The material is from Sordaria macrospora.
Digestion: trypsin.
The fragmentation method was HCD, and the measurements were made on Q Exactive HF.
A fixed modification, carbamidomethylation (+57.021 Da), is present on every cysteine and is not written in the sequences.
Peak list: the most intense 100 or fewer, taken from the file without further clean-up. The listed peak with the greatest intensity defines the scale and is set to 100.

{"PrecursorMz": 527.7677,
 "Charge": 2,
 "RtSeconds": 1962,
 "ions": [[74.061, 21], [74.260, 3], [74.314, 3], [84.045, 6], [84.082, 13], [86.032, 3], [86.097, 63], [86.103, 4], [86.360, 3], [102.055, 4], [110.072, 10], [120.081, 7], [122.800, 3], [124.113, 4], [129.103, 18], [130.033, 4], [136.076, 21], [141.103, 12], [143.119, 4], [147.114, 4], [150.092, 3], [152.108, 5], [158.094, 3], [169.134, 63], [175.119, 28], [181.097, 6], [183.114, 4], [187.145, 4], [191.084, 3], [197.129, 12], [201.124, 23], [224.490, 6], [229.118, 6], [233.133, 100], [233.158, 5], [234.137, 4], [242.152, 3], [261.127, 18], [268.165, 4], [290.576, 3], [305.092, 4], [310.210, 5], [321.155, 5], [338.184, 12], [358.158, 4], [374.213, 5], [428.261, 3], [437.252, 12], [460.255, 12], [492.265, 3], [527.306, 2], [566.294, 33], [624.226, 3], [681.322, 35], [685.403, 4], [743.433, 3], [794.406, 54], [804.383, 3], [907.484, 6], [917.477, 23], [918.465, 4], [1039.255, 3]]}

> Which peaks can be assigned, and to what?
84.05 Imm-E-H2O | 86.10 Imm-L/I | 102.06 Imm-E | 136.08 Imm-Y | 158.09 y1-NH3 | 175.12 y1 | 197.13 b2-CH4SO | 201.12 internal LD-CO | 229.12 internal LD | 233.13 a2 | 234.14 a2 M+1 | 261.13 b2 | 321.16 y2-NH3 | 338.18 y2 | 374.21 b3 | 437.25 y3 | 566.29 y4 | 681.32 y5 | 794.41 y6 | 907.48 y7

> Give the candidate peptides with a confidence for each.
M[+15.9949]ILDEVYR
Confidence: confident, 99%

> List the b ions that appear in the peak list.
b2 and b3.

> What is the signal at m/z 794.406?
m/z 794.406 is labelled y6, which refers to the last 6 residues (LDEVYR), charge 1+.